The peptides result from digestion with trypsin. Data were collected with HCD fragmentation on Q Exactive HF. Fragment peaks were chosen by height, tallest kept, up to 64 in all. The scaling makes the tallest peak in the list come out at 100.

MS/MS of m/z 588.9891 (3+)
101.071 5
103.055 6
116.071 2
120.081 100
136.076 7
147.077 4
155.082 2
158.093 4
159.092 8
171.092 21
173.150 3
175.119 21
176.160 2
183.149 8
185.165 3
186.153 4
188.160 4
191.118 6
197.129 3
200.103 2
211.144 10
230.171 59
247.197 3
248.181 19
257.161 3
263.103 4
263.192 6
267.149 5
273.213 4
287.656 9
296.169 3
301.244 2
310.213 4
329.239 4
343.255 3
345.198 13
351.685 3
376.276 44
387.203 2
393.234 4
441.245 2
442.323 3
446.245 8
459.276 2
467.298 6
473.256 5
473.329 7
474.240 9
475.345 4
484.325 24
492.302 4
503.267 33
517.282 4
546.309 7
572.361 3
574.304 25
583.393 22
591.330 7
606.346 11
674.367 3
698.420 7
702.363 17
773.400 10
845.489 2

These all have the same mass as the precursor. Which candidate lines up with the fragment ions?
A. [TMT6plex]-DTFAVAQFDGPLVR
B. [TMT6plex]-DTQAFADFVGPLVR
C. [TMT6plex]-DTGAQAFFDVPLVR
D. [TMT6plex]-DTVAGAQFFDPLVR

C
Tally of matched b and y ions: 4 for A, 5 for B, 11 for C and 4 for D.

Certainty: confident, 99%
Annotation: 101.07 [immonium Q] | 120.08 [immonium F] | 158.09 [y1-NH3] | 175.12 [y1] | 183.15 [internal PL-CO] | 197.13 [internal VP] | 200.10 [internal AQ] | 211.14 [internal PL] | 230.17 [whole tag] | 257.16 [y2-NH3] | 263.10 [internal FD] | 310.21 [internal VPL] | 345.20 [b1] | 446.25 [b2] | 467.30 [y4-NH3] | 484.33 [y4] | 503.27 [b3] | 546.31 [a4] | 574.30 [b4] | 583.39 [y5] | 674.37 [a5] | 698.42 [y6] | 702.36 [b5] | 773.40 [b6] | 845.49 [y7]